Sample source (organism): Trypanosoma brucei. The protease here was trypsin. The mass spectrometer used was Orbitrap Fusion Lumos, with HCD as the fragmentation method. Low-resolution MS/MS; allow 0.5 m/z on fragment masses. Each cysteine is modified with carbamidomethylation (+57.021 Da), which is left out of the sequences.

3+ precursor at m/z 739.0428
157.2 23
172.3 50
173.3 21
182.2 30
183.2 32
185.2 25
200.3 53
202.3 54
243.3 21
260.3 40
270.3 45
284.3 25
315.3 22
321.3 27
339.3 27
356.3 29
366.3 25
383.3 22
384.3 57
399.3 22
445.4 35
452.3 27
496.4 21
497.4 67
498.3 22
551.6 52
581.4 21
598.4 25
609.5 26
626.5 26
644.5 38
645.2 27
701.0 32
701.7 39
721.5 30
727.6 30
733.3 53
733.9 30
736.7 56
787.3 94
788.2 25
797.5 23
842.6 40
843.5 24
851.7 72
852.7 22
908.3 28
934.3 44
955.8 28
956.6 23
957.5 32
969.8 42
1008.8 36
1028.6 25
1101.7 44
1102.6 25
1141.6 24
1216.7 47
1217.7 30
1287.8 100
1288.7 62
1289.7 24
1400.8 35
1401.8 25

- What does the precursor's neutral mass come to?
  Mass (neutral) 2214.107 Da, computed as (m/z − 1.00728) × 3.

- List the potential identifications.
  - QASNLETAIADAEQRGDNALK, secure

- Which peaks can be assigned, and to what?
  1287.8 [y12]; 787.3 [y15(2+)]; 851.7 [y16(2+)]; 497.4 [b5-NH3]; 1288.7 [y12+i]; 384.3 [b4-NH3]; 736.7 [y14(2+)]; 733.3 [prec-H2O(3+)]; 200.3 [b2]; 551.6 [y10(2+)]; 172.3 [a2]; 1216.7 [y11]; 1101.7 [y10]; 260.3 [y2]; 644.5 [y12(2+)]; 1008.8 [y19(2+)]; 1400.8 [y13]; 445.4 [y4]; 701.0 [y13(2+)]; 183.2 [b2-NH3]; 182.2 [b2-H2O]; 1217.7 [y11+i]; 727.6 [y14-H2O(2+) or b7-NH3]; 908.3 [y17(2+)]; 626.5 [b6-NH3]; 1401.8 [y13+i]; 1102.6 [y10+i]; 797.5 [b8-H2O]; 383.3 [b4-H2O]; 498.3 [b5-NH3+i]; 496.4 [b5-H2O]; 243.3 [y2-NH3]

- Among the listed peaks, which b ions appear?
  b2.

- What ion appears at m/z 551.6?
  m/z: 551.6 | Ion: y10(2+) | Description: the last 10 residues (AEQRGDNALK), charge 2+

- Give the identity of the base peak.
  m/z 1287.8 is due to y12, that is, the last 12 residues (ADAEQRGDNALK), charge 1+.

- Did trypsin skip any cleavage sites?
  1, after R15.